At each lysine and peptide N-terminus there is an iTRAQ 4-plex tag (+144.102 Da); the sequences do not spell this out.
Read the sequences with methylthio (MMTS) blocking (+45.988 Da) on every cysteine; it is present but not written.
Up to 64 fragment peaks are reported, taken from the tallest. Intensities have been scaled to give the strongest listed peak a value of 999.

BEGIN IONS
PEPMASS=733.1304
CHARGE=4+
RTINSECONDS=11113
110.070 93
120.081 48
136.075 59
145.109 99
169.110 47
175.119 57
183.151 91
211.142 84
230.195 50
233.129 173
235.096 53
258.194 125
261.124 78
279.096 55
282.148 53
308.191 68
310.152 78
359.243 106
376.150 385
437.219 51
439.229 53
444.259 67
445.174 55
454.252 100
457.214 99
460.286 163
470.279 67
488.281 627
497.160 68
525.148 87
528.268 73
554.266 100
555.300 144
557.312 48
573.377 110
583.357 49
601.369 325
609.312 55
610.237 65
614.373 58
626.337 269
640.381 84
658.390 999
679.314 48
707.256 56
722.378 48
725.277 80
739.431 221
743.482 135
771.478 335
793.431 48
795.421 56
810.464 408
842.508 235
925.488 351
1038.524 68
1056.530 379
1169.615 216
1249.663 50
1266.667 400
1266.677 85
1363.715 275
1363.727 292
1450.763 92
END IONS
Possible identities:
1) LTELGLAPYDCLSPPLMDALATHAAR (99%)
PTMs: only the fixed ones
Elemental formula: C126[13C]3H209N32[15N]O38S3
Precursor mass error: +8.7 ppm
Matched intensity: 83%
Bond coverage: 19 of 25
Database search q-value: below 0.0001
Protein match: Glutathione-dependent formaldehyde-activating enzyme (gfa, A0A2W1KK74)
Protein positions: 161-186
Taxon: Acidithiobacillus ferrooxidans
Measured neutral mass: 2928.492 Da
Interpreted peaks:
  110.070 Imm-H
  136.075 Imm-Y
  145.109 cleaved tag
  175.119 y1
  230.195 a1
  233.129 internal-PY-CO
  258.194 b1
  261.124 internal-PY
  279.096 internal-YD
  282.148 internal-SPP
  310.152 internal-ATH
  359.243 b2
  376.150 internal-PYD
  454.252 y4
  457.214 internal-PLMD
  460.286 a3
  470.279 b3-H2O
  488.281 b3
  525.148 internal-PYDC
  554.266 internal-PPLMD
  555.300 y5
  573.377 a4
  583.357 b4-H2O
  601.369 b4
  609.312 y6-NH3
  626.337 y6
  640.381 b5-H2O
  658.390 b5
  739.431 y7
  743.482 a6
  771.478 b6
  793.431 y8-NH3
  810.464 y8
  842.508 b7
  925.488 y9
  1038.524 y10-H2O
  1056.530 y10
  1169.615 y11
  1266.667 y12
  1363.715 y13
  1450.763 y14

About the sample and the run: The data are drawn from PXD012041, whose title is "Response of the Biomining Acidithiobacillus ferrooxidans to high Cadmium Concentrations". The sample is from Acidithiobacillus ferrooxidans ATCC 53993. Sample details: strain: ATCC 53993; material: cells; itraq mix: control (114), adapted to 100 mM CdSO4 (115), 60 min shock in 75 mM CdSO4 (116). Cleaved with trypsin. Instrument | TripleTOF 5600.